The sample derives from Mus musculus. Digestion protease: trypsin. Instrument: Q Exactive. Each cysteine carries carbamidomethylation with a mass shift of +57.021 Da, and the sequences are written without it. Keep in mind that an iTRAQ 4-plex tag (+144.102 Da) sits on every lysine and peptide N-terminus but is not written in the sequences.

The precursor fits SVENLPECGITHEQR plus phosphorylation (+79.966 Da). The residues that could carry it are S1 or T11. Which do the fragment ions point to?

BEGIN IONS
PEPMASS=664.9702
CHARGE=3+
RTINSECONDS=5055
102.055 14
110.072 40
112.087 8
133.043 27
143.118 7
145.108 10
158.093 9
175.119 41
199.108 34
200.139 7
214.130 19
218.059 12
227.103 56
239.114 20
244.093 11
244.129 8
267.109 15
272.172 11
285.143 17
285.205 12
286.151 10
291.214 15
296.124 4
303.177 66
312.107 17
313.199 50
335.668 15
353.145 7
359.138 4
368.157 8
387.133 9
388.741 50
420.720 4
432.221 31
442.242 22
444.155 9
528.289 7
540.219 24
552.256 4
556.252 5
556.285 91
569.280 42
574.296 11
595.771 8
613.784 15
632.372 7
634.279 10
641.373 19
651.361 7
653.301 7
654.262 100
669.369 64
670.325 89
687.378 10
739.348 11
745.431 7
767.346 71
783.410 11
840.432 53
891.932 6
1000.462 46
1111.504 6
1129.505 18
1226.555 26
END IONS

S1 accounts for b4 at 654.262, y5 at 670.325 and b5 at 767.346, which T11 cannot do. The residue carrying it is S1: S[+79.9663]VENLPECGITHEQR.

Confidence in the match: 99%
Peak annotations:
| m/z | ion |
|---|---|
| 175.119 | y1 |
| 303.177 | y2 |
| 432.221 | y3 |
| 569.280 | y4 |
| 285.143 | y4^2 |
| 670.325 | y5 |
| 335.668 | y5^2 |
| 783.410 | y6 |
| 840.432 | y7 |
| 420.720 | y7^2 |
| 1000.462 | y8 |
| 1129.505 | y9 |
| 1226.555 | y10 |
| 613.784 | y10^2 |
| 312.107 | b1 |
| 540.219 | b3 |
| 654.262 | b4 |
| 767.346 | b5 |
| 158.093 | y1-NH3 |
| 286.151 | y2-NH3 |
| 552.256 | y4-NH3 |
| 653.301 | y5-NH3 |
| 1111.504 | y9-H2O |
| 556.252 | y9-H2O^2 |
| 313.199 | b2-H3PO4 |
| 442.242 | b3-H3PO4 |
| 556.285 | b4-H3PO4 |
| 669.369 | b5-H3PO4 |
| 739.348 | a5 |
| 199.108 | internal PE-CO |
| 218.059 | internal CG |
| 227.103 | internal PE |
| 239.114 | internal TH |
| 244.093 | internal EN |
| 267.109 | internal HE |
| 368.157 | internal THE |
| 387.133 | internal PEC |
| 444.155 | internal PECG |
| 102.055 | immonium E |
| 110.072 | immonium H |
| 112.087 | immonium R-NH3 |
| 133.043 | immonium C(cam) |
| 145.108 | cleaved tag |